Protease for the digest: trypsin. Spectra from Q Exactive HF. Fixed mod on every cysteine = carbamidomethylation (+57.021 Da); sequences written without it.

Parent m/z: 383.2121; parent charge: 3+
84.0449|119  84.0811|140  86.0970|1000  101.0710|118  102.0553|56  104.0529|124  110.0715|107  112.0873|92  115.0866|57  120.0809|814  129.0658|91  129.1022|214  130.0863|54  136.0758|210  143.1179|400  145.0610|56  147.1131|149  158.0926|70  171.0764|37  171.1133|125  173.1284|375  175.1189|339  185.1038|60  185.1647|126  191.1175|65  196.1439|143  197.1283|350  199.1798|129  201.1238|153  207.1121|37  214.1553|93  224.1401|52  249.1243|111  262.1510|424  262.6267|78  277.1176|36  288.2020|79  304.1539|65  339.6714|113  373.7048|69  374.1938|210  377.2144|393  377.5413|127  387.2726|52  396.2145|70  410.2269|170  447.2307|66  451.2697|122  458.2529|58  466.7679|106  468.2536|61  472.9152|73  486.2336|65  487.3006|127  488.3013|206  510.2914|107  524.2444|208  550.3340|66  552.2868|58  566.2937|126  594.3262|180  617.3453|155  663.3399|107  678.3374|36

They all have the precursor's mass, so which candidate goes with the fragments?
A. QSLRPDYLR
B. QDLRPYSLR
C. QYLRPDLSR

Choice A, QSLRPDYLR. Matching the b and y ions to the spectrum gives 8 for A, 3 for B and 3 for C.

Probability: 0.99
What each peak is:
Q-17 immonium 84.0449
L/I immonium 86.0970
a1 101.0710
R-17 immonium 112.0873
Y immonium 136.0758
y1-17 158.0926
y1 175.1189
y2 288.2020
precursor-18^3 377.2144
precursor-17^3 377.5413
y6^2 410.2269
y3 451.2697
y7-17^2 458.2529
y7^2 466.7679
b4-17 468.2536
y8^2 510.2914
y4 566.2937
y5 663.3399